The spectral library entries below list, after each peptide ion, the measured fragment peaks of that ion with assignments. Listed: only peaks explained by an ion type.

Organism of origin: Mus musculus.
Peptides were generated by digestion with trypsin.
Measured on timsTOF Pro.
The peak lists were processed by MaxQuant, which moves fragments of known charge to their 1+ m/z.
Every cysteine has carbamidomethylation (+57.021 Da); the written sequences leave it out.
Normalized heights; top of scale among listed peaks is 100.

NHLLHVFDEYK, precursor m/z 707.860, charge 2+
252.106[42] b_2
310.176[17] y_2
365.194[100] b_3
392.145[7] int. FDE
421.211[10] y_3-H2O
431.242[9] b_7++
488.750[11] b_8++
499.230[15] int. HVFD
553.278[20] b_9++
554.245[21] y_4
615.338[31] b_5
686.412[8] a_6
701.313[14] y_5
714.406[13] b_6
861.475[18] b_7
937.452[25] y_7
1050.523[23] y_8
1105.544[20] b_9
1163.611[19] y_9
1240.610[6] a_10
1251.598[2] b_10-NH3
1268.606[6] b_10
Assignment confidence: 0.99

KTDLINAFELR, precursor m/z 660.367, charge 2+
299.171[6] int. INA
345.172[6] b_3
564.308[20] y_4
635.347[24] y_5
651.856[23] p-NH3++
668.367[2] b_6-NH3
732.361[10] y_6-NH3
749.392[100] y_6
862.476[39] y_7
975.559[30] y_8
1014.512[5] b_9-H2O
1090.586[42] y_9
1173.626[5] y_10-H2O
1191.624[29] y_10
Assignment confidence: 0.99

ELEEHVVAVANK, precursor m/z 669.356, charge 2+
215.138[13] a_2
315.165[8] y_3-NH3
431.266[4] y_4
474.764[7] y_9-H2O++
502.296[9] y_5
548.302[7] y_10++
584.338[11] y_6-NH3
601.367[17] y_6
610.285[16] a_5
638.278[61] b_5
700.438[9] y_7
709.350[11] a_6
737.339[8] b_6
836.411[28] b_7
837.506[26] y_8
907.453[39] b_8
966.538[14] y_9
1077.566[15] b_10
1095.596[3] y_10
1337.699[100] p
Assignment confidence: 0.99

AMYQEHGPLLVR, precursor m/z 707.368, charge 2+
292.137[2] int. HGP
381.245[7] int. GPLL
387.268[7] y_3
396.243[10] y_7++
580.378[8] y_5-NH3
597.404[42] y_5
623.251[7] b_5
637.402[14] y_6-NH3
654.426[100] y_6
760.302[9] b_6
774.457[6] y_7-NH3
791.485[90] y_7
902.522[13] y_8-H2O
903.507[7] y_8-NH3
920.534[52] y_8
1031.555[24] y_9-NH3
1048.590[24] y_9
1211.649[66] y_10
1239.611[5] b_11
Assignment confidence: 0.99